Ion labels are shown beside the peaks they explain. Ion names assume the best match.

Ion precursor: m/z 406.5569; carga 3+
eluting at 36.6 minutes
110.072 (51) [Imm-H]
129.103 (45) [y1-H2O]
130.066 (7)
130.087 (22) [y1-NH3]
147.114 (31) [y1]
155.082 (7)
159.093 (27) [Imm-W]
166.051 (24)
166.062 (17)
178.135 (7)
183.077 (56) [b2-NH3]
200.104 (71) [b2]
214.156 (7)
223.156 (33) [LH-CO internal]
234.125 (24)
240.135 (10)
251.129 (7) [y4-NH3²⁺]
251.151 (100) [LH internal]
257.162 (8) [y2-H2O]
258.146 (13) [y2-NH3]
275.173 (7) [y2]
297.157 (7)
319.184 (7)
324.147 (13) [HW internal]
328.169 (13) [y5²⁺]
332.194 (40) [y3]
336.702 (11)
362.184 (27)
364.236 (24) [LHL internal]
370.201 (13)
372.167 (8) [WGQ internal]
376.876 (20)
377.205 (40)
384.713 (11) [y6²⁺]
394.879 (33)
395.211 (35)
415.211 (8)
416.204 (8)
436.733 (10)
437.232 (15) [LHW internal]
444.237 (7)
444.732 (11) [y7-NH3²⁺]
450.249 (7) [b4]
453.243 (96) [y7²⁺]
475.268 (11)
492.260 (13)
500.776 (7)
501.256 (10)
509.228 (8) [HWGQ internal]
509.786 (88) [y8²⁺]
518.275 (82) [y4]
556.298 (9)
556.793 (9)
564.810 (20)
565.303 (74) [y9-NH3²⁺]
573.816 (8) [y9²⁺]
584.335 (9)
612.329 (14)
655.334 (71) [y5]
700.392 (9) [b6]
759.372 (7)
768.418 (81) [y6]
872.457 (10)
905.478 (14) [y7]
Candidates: {"AQLHLHWGQK": "near certain"}
Modified residues: none; Error: +1.9 ppm; Backbone bonds with an ion: 9 of 9; Protein: Carbonic anhydrase 14 (CA14, Q9ULX7); Location: 106-115; Protein's organism: Homo sapiens; Observed mass: 1216.649 Da

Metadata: Species sampled: Homo sapiens. The peptide ions were fragmented by HCD.